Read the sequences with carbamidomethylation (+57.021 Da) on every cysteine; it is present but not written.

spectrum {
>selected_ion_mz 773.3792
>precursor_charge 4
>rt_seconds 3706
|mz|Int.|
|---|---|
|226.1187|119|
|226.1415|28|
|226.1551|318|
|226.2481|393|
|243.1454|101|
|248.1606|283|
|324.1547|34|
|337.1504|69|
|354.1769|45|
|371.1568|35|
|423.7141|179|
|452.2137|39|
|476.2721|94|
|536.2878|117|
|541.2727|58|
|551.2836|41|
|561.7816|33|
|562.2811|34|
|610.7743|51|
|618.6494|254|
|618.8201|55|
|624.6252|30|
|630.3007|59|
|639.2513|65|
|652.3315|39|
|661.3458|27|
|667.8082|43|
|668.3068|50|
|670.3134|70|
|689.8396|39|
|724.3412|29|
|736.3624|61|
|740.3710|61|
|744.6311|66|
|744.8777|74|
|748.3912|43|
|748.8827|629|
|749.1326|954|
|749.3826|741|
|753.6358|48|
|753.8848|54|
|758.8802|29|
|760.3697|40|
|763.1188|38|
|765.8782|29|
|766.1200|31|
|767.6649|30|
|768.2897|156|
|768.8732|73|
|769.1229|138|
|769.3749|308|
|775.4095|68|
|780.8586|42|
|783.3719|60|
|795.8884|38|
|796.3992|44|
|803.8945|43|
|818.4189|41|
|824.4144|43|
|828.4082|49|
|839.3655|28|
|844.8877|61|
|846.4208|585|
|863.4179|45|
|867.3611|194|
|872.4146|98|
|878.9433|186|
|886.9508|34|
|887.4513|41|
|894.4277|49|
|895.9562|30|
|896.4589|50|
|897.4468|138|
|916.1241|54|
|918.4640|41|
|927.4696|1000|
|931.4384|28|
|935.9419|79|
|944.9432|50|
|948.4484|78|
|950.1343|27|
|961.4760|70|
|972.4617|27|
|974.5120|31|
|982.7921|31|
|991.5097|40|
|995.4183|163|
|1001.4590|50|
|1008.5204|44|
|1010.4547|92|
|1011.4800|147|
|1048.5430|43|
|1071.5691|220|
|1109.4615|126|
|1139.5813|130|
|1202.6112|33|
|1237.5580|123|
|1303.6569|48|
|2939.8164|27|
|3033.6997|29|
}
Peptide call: SRLS[Phospho]DEVQNKPPEQVTMPKPGTDVETK 75%; else S[Phospho]RLSDEVQNKPPEQVTMPKPGTDVETK 25%
Same sequence; the site is what is uncertain.
Peak identities for the first candidate:
- 248.1606: y(2)
- 476.2721: y(4)
- 846.4208: y(8)
- 423.7141: y(8)(2+)
- 974.5120: y(9)
- 1071.5691: y(10)
- 536.2878: y(10)(2+)
- 1202.6112: y(11)
- 1303.6569: y(12)
- 652.3315: y(12)(2+)
- 878.9433: y(16)(2+)
- 927.4696: y(17)(2+)
- 618.6494: y(17)(3+)
- 991.5097: y(18)(2+)
- 661.3458: y(18)(3+)
- 1048.5430: y(19)(2+)
- 639.2513: b(5)
- 768.2897: b(6)
- 867.3611: b(7)
- 995.4183: b(8)
- 1109.4615: b(9)
- 1237.5580: b(10)
- 667.8082: b(11)(2+)
- 780.8586: b(13)(2+)
- 844.8877: b(14)(2+)
- 894.4277: b(15)(2+)
- 944.9432: b(16)(2+)
- 630.3007: b(16)(3+)
- 872.4146: b(23)(3+)
- 948.4484: b(25)(3+)
- 828.4082: y(8)-18
- 918.4640: y(17)-18(2+)
- 541.2727: b(5)-98
- 670.3134: b(6)-98
- 897.4468: b(8)-98
- 1011.4800: b(9)-98
- 1139.5813: b(10)-98
- 610.7743: b(10)-17(2+)
- 618.8201: b(11)-98(2+)
- 895.9562: b(16)-98(2+)
- 935.9419: b(16)-18(2+)
- 961.4760: b(17)-98(2+)
- 1001.4590: b(17)-18(2+)
- 839.3655: a(7)
- 748.8827: parent-98(4+)
- 768.8732: parent-18(4+)
- 769.1229: parent-17(4+)
- 226.1551: int. KP
- 243.1454: int. NK
- 324.1547: int. PPE
- 371.1568: int. PGTD
- 452.2137: int. PPEQ
- 551.2836: int. PPEQV
- 668.3068: b(11)(2+) iso1
- 749.1326: parent-98(4+) iso1
- 749.3826: parent-98(4+) iso2
- 769.3749: parent-17(4+) iso1
- 896.4589: b(16)-98(2+) iso1

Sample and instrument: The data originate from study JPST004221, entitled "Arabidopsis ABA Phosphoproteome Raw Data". Taxonomy: Arabidopsis thaliana. Sample conditions: strain: Col-0; genotype: wild type; material: shoot; treatment: abscisic acid (ABA); dose: 50 µM; time: 90 min; extract: phosphopeptide enrichment (HAMMOC). Proteins were proteolysed with trypsin. Instrument: Q Exactive; fragmentation: HCD.